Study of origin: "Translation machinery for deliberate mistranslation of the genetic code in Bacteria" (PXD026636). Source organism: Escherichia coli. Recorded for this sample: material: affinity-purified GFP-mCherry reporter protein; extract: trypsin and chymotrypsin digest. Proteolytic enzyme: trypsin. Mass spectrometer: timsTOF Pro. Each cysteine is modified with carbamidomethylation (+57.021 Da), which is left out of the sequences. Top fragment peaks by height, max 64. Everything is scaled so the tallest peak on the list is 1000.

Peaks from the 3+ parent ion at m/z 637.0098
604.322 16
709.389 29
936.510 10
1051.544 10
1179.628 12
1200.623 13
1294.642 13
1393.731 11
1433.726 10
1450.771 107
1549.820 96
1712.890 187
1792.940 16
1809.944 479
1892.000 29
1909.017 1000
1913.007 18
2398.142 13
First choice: VPYVGVDKDNLAEFSKK (prob. 0.99)
Modified residues: none | Chemical formula: C87H137N21O27 | Mass error: +4.3 ppm | Bond coverage: 10 of 16 | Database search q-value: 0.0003 | Species: Escherichia coli | Stretches of unproven order: N10-L11, A12-K17
Identified fragments:
* 709.389 = y6
* 936.510 = y8
* 1051.544 = y9
* 1179.628 = y10
* 1200.623 = b11
* 1294.642 = y11
* 1393.731 = y12
* 1433.726 = y13-NH3
* 1450.771 = y13
* 1549.820 = y14
* 1712.890 = y15
* 1792.940 = y16-NH3
* 1809.944 = y16
* 1909.017 = precursor